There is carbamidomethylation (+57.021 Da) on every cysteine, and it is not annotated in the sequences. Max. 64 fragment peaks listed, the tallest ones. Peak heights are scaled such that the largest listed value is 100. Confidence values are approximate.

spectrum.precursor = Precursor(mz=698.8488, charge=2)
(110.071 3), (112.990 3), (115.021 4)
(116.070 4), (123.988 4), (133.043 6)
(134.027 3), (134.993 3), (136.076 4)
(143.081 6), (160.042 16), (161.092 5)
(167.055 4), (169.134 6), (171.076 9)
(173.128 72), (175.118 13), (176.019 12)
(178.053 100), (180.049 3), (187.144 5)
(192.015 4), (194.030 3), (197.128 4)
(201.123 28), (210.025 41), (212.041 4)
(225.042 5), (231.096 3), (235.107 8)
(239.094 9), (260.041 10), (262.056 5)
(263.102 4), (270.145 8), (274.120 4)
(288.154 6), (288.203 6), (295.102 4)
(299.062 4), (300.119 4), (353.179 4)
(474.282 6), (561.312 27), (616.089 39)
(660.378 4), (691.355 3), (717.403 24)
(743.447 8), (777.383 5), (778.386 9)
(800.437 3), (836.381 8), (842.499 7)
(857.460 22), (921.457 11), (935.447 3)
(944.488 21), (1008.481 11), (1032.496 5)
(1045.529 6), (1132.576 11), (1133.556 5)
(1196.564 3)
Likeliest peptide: SLSTSGM(ox)GVSWIR (99%)
PTMs: oxidation on M7
Precursor error: +1.0 ppm
Explained intensity: 41%
Bonds covered: 10 of 12
Protein: Immunoglobulin heavy variable V8-12 (Ighv8-12, A0A0G2JDE1)
Protein's organism: Mus musculus
Residues the ladder does not order: S1-L2, G6-M7
Interpreted peaks: 173.128 [a(2)], 175.118 [y(1)], 201.123 [b(2)], 270.145 [b(3)-H2O], 288.154 [b(3)], 288.203 [y(2)], 474.282 [y(3)], 561.312 [y(4)], 660.378 [y(5)], 717.403 [y(6)], 800.437 [y(7)-CH4SO], 836.381 [b(9)], 857.460 [y(8)-CH4SO], 921.457 [y(8)], 944.488 [y(9)-CH4SO], 1008.481 [y(9)], 1132.576 [y(11)-CH4SO], 1196.564 [y(11)]

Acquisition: Sample source (organism): Mus musculus. Sample conditions: strain: C57BL/6J; material: testis; time: 8 weeks of age; extract: calmodulin immunoprecipitation eluate. Cleavage enzyme: trypsin. The peptides were measured on Q Exactive HF. Fragment peaks have been charge-reduced to 1+ wherever their charge could be determined.